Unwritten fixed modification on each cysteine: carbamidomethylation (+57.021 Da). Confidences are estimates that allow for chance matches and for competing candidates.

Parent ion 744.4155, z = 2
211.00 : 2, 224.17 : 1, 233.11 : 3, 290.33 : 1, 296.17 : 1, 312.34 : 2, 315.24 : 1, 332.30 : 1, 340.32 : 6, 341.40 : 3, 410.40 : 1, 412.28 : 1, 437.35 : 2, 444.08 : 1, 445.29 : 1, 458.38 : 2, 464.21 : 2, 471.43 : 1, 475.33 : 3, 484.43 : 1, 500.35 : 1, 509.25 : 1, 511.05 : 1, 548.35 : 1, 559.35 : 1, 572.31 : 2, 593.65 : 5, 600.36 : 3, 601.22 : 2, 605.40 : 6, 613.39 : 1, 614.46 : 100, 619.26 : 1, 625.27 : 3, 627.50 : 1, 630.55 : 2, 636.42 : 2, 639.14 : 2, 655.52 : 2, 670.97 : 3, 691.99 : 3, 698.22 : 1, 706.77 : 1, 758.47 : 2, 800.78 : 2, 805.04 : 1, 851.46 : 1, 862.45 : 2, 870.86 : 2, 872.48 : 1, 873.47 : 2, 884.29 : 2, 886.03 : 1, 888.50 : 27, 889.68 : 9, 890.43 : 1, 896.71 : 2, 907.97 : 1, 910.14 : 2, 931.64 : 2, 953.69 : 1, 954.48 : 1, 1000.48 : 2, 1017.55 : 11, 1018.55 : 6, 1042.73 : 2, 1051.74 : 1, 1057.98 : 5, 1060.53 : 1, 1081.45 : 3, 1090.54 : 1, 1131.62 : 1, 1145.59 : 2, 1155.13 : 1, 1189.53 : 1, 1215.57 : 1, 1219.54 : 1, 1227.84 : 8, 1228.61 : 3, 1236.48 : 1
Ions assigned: y7 at 888.50 | y8 +E at 1017.55 | y10 +PL at 1227.84 | y10(2+) at 614.46 | y11(2+) +L at 670.97 | b5 at 600.36 | y10-H2O(2+) at 605.40 | b3-H2O at 340.32 | a2 at 233.11 | y7 isotope at 889.68 | y8 isotope at 1018.55
Peptide matches:
* FLPLEPW[Dioxidation]QIGKK (fair, 65%)
* something else (speculative, 35%)
Precursor neutral mass: 1486.816 Da

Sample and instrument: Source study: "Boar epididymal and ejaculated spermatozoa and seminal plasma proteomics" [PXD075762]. The analysed material came from Sus scrofa domesticus. Sample details: strain: Pietrain; material: ejaculated spermatozoa; health: mature fertile; fraction: gel band 19; extract: SDS extraction, SDS-PAGE in-gel tryptic digest. Proteins were digested with trypsin. Instrument: LTQ Orbitrap Velos; fragmentation: CID. Fragments were measured at unit resolution, so match them within 0.5 m/z.